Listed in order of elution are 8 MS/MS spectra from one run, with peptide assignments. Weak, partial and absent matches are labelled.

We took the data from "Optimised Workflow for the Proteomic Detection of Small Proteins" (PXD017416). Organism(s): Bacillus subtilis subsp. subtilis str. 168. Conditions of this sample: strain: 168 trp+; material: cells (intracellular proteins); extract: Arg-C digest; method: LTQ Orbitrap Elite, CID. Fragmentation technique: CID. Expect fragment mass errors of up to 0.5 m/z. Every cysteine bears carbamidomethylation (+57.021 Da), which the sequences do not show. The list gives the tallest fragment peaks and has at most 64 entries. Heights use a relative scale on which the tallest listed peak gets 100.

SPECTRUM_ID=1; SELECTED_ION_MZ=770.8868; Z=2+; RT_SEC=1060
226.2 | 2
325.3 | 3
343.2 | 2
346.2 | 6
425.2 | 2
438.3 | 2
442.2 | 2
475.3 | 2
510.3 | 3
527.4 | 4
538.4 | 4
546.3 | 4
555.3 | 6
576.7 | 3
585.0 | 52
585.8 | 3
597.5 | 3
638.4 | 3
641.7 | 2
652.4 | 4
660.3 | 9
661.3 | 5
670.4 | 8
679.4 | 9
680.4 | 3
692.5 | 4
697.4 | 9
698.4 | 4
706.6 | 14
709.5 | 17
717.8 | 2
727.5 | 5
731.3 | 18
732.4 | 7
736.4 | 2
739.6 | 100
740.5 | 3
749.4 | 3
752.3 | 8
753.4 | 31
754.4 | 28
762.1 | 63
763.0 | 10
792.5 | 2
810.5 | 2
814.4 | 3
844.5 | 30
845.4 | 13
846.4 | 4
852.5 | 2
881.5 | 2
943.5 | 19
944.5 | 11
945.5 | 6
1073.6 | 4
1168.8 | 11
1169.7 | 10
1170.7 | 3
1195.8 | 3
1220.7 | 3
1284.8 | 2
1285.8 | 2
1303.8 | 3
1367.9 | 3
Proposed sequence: EGGEPKVIANAEGNR
Estimated probability: 99%
Fragment assignments: {"b3-H2O": 226.2, "y3": 346.2, "a5": 442.2, "y4": 475.3, "y5": 546.3, "y11 2+": 585.0, "y6": 660.3, "b7-H2O": 679.4, "b7": 697.4, "b7 iso1": 698.4, "y14 2+": 706.6, "y7": 731.3, "y7 iso1": 732.4, "p-H2O 2+": 762.1, "b8-H2O": 792.5, "b8": 810.5, "y8": 844.5, "y8 iso1": 845.4, "b9": 881.5, "y9": 943.5, "y9 iso1": 944.5, "y11": 1168.8, "y11 iso1": 1169.7}

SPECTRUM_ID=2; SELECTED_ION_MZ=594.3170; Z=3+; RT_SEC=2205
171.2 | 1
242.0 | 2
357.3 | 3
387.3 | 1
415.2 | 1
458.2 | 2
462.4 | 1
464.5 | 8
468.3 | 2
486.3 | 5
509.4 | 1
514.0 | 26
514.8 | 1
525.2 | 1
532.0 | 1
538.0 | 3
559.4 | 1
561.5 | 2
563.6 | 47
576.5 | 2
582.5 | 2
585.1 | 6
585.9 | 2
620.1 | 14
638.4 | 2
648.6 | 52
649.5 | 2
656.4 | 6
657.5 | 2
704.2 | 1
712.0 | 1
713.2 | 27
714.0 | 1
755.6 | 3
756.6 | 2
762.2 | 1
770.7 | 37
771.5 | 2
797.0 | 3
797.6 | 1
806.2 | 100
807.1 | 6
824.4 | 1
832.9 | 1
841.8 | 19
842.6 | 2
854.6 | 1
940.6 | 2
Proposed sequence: VAADEGLVVPVVRDADR
Estimated probability: 99%
Fragment assignments: {"b4": 357.3, "y8 2+": 464.5, "b5": 486.3, "y9 2+ or y14 3+": 514.0, "y15 3+": 538.0, "y10 2+": 563.6, "y11 2+": 620.1, "b7-H2O": 638.4, "y12 2+": 648.6, "b7": 656.4, "b7 iso1": 657.5, "y13 2+": 713.2, "b8": 755.6, "b8 iso1": 756.6, "y14 2+": 770.7, "y15-H2O 2+": 797.0, "y15 2+": 806.2, "y16 2+": 841.8}

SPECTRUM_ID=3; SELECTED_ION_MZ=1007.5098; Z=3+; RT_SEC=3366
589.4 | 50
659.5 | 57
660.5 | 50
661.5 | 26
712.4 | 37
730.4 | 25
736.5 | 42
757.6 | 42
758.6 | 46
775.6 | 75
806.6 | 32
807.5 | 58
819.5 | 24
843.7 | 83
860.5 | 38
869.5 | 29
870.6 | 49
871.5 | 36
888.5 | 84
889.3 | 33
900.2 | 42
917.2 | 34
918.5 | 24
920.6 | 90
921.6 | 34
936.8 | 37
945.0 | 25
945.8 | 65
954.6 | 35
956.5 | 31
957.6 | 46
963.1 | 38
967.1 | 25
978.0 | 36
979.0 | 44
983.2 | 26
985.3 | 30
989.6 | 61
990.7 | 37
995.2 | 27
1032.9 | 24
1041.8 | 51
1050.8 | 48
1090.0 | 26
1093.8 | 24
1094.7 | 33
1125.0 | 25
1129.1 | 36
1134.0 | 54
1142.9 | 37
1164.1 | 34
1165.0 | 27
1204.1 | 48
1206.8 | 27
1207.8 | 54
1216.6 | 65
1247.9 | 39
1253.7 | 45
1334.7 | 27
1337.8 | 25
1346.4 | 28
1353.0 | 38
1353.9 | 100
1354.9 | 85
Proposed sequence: EAGASVVGTGRSDFPNQ(deam)VNNVLAFPGIFR
Estimated probability: 35%
Could also be: EAGASVVGTGRSDFPN(deam)QVNNVLAFPGIFR [30%]; EAGASVVGTGRSDFPNQVN(deam)NVLAFPGIFR [15%]; anything else [20%]
Positional isomers that this scan does not fully resolve.
Fragment assignments under the best match: {"y5": 589.4, "y6": 736.5, "y7": 807.5, "y24 3+": 869.5, "y8": 920.6, "y8 iso1": 921.6, "y20 2+": 1125.0, "y22 2+": 1204.1, "b24 2+": 1216.6, "y11": 1247.9, "y23 2+": 1253.7, "b14": 1334.7, "y25-H2O 2+": 1337.8}

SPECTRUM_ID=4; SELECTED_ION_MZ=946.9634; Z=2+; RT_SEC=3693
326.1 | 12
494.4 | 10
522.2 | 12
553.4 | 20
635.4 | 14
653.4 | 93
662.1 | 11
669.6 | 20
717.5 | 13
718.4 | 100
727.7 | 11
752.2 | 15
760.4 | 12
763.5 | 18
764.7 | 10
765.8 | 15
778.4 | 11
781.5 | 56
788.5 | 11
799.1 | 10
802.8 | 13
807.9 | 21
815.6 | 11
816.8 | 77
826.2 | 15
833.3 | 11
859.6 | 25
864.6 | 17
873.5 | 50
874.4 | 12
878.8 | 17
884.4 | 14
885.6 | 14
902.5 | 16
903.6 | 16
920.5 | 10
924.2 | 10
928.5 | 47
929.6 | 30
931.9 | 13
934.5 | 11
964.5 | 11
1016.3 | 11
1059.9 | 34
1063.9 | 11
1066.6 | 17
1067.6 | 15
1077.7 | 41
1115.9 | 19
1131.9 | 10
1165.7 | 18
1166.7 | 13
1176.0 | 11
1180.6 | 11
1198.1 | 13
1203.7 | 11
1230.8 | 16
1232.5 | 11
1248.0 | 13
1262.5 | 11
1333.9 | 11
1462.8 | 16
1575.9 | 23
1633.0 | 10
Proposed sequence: LEAEGYDWIKQELGIE
Estimated probability: 99%
Fragment assignments: {"a6": 635.4, "b7-H2O": 760.4, "b7": 778.4, "y13-H2O 2+": 781.5, "y7 or b14 2+": 816.8, "y14 2+": 826.2, "b15 2+": 873.5, "b8": 964.5, "b9": 1077.7, "y9": 1115.9, "y10": 1230.8, "b11": 1333.9, "b12": 1462.8, "b13": 1575.9, "b14": 1633.0}

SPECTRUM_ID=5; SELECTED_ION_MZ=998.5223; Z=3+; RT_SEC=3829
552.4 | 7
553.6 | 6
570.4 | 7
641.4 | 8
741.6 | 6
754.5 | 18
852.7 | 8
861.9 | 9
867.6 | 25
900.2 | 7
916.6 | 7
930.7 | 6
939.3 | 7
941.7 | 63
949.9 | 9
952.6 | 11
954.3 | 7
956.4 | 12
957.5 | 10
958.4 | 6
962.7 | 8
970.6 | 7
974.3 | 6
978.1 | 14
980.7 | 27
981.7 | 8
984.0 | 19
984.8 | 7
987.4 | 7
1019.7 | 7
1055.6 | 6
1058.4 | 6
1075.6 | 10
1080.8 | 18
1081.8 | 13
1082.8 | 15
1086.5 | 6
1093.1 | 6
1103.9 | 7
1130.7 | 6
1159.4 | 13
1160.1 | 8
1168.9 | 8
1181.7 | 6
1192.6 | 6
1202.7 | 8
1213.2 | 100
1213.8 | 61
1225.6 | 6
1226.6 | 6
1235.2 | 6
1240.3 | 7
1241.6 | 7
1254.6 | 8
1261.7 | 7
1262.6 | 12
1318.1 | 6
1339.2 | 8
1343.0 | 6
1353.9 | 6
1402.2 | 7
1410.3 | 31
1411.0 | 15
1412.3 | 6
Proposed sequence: no confident match

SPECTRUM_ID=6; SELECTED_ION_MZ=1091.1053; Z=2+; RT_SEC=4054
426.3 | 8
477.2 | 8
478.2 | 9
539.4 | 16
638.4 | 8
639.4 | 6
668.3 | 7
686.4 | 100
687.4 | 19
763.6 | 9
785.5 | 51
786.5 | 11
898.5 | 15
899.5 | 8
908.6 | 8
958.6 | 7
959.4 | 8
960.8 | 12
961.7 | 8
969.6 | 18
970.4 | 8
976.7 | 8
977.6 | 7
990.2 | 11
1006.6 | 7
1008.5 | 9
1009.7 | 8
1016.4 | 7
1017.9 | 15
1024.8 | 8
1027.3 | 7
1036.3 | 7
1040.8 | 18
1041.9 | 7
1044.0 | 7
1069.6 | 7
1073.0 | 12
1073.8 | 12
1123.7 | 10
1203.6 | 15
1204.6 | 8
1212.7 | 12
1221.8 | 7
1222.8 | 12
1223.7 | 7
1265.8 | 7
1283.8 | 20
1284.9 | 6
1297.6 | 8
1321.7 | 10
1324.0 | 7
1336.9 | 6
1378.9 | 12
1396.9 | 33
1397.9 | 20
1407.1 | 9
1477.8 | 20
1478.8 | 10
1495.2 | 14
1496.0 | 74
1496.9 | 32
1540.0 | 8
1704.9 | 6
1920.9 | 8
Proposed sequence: SGAVDIVVVDSVAALVPKAEIE
Estimated probability: 90%
Fragment assignments: {"y6-H2O": 668.3, "y6": 686.4, "y6 iso1": 687.4, "y7": 785.5, "y7 iso1": 786.5, "y8": 898.5, "y8 iso1": 899.5, "y9": 969.6, "y9 iso1": 970.4, "b21 2+": 1017.9, "y10": 1040.8, "y10 iso1": 1041.9, "b12-H2O": 1123.7, "b13": 1212.7, "b14-H2O": 1265.8, "b14": 1283.8, "b14 iso1": 1284.9, "b15": 1396.9, "b15 iso1": 1397.9, "b16": 1496.0, "b16 iso1": 1496.9, "y15": 1540.0}

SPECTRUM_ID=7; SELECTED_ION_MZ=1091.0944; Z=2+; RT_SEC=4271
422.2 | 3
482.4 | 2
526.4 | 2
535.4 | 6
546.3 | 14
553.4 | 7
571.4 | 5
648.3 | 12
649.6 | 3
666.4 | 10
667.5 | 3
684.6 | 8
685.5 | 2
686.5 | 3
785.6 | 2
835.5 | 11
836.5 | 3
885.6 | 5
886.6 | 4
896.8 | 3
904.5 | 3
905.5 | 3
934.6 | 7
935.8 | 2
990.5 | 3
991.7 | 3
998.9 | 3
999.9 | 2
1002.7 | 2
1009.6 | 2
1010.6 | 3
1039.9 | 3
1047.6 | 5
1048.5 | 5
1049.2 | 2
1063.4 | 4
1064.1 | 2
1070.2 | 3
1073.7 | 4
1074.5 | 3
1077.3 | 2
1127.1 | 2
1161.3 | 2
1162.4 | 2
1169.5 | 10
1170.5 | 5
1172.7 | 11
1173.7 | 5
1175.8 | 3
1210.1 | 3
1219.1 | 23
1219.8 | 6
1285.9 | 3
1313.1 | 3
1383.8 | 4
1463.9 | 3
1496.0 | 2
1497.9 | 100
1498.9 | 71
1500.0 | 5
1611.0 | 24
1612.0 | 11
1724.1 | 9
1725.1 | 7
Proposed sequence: TTVGVIIPDISSIFYSELAR
Estimated probability: 90%
Fragment assignments: {"b6-H2O": 553.4, "b6": 571.4, "b7-H2O": 666.4, "b7-H2O iso1": 667.5, "b7": 684.6, "b7 iso1": 685.5, "y7": 885.6, "y7 iso1": 886.6, "b9": 896.8, "b10-H2O": 991.7, "b10": 1009.6, "y10": 1172.7, "y10 iso1": 1173.7, "y11": 1285.9, "y12-NH3": 1383.8, "y13": 1497.9, "y13 iso1": 1498.9, "y14": 1611.0, "y14 iso1": 1612.0, "y15": 1724.1, "y15 iso1": 1725.1}

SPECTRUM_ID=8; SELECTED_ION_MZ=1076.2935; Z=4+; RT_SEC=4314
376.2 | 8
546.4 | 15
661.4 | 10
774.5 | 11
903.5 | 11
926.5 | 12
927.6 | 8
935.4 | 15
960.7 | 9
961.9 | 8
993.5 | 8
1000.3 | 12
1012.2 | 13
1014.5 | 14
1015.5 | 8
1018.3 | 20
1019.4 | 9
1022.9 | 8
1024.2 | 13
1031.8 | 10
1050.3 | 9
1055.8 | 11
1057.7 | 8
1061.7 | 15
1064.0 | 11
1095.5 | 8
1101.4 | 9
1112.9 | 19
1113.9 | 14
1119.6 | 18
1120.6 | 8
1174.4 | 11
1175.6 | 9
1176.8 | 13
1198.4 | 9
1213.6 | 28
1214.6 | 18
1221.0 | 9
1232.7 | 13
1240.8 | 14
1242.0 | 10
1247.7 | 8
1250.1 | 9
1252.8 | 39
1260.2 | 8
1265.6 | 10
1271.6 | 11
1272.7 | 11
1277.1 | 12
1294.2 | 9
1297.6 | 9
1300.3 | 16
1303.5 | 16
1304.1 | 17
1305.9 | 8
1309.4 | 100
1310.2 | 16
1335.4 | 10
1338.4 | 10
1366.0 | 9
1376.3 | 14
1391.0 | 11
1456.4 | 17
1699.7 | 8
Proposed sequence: VRELVVQAGN(deam)TGTQDKATDLQSIQDEISALTDEIDGISNR as its M+1 isotope
Estimated probability: 80%
Could also be: anything else [20%]
Fragment assignments: {"y3": 376.2, "y5": 546.4, "y6": 661.4, "y7": 774.5, "y8": 903.5, "b29 3+": 1024.2, "b30 3+": 1061.7, "b31 3+": 1095.5, "y10": 1119.6, "y10 iso1": 1120.6, "b33 3+": 1176.8, "b23 2+": 1213.6, "y11": 1232.7, "b35 3+": 1252.8, "y12 or b37-H2O 3+": 1303.5, "b37 3+": 1309.4, "b25 2+": 1335.4, "b26-H2O 2+ or y13": 1391.0, "b27 2+": 1456.4, "b32 2+": 1699.7}